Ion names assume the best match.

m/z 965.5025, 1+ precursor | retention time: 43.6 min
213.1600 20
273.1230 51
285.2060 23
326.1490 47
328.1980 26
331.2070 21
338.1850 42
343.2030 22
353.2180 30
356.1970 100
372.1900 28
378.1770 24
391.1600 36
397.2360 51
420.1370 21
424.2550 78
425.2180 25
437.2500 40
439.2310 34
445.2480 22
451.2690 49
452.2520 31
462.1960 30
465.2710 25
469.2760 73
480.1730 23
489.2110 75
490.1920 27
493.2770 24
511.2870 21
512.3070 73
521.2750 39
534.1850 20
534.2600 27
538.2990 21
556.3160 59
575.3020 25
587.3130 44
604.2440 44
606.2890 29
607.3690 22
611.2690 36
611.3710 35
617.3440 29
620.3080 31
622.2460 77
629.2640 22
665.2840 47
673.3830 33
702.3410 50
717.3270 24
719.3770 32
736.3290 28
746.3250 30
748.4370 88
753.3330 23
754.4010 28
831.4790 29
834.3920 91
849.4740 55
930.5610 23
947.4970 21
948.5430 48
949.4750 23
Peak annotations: 834.3920 = b8, 469.2760 = b5, 556.3160 = b6, 273.1230 = internal-ANS, 702.3410 = b7-NH3, 451.2690 = b5-H2O, 665.2840 = y6-NH3, 611.2690 = y5, 719.3770 = b7, 452.2520 = b5-NH3, 736.3290 = y7-NH3, 480.1730 = internal-NSYD, 753.3330 = y7, 947.4970 = prec-H2O, 538.2990 = b6-H2O, 213.1600 = b2
Rank 1: VLAANSYDL
Match confidence: probable, 95%
Calculated monoisotopic mass: 964.4866 Da | Backbone bonds with an ion: 6 of 8 | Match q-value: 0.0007 | Protein: Peptidyl-prolyl cis-trans isomerase FKBP8 (FKBP8, Q14318) | Organism: Homo sapiens | Observed mass: 964.495 Da

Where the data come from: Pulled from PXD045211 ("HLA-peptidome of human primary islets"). The sample originates from Homo sapiens. These are peptides measured without any protease digest. Acquisition was done on timsTOF SCP.